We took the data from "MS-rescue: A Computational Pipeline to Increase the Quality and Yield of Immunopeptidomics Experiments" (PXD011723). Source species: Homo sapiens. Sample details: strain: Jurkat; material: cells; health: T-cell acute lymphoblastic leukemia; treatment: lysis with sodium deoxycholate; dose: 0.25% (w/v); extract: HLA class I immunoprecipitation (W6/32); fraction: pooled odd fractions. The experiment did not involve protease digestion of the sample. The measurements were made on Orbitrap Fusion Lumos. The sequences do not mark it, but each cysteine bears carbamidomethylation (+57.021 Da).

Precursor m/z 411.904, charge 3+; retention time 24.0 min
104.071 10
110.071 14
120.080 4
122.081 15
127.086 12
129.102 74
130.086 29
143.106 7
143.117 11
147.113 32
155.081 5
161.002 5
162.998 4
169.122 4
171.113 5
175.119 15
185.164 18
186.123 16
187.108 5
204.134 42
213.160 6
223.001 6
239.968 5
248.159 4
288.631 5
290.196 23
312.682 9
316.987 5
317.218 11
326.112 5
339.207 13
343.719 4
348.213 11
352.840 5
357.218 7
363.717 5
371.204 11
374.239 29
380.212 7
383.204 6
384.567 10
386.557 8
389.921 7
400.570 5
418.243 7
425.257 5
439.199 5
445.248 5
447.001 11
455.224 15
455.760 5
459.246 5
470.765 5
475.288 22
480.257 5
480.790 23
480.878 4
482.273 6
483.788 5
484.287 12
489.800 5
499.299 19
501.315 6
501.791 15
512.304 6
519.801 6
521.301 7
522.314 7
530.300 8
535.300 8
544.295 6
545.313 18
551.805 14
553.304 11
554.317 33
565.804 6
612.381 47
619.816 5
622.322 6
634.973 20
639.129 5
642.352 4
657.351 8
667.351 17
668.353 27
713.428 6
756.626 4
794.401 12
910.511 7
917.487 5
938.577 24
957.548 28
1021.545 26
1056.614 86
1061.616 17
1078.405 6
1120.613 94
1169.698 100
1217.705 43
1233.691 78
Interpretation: IVRDKM[+15.9949]TGIGK, 0.99
Mods: oxidation on M6 | Monoisotopic mass: 1232.6911 Da | Taxon: Homo sapiens | Precursor neutral mass: 1232.690 Da | Residues whose order the peaks leave open: R3-D4
Fragment matches: 147.113 [y1], 204.134 [y2], 317.218 [y3], 374.239 [y4], 475.288 [y5], 622.322 [y6], 1021.545 [y9], 1120.613 [y10], 213.160 [b2], 484.287 [b4], 612.381 [b5], 380.212 [b6(2+)], 917.487 [b8], 459.246 [b8(2+)], 544.295 [b10(2+)], 129.102 [y1-H2O], 130.086 [y1-NH3], 186.123 [y2-H2O], 187.108 [y2-NH3], 957.548 [y9-CH4SO], 1056.614 [y10-CH4SO], 551.805 [y10-H2O(2+)], 371.204 [b6-H2O(2+)], 185.164 [a2], 1233.691 [precursor], 499.299 [internal VRDK]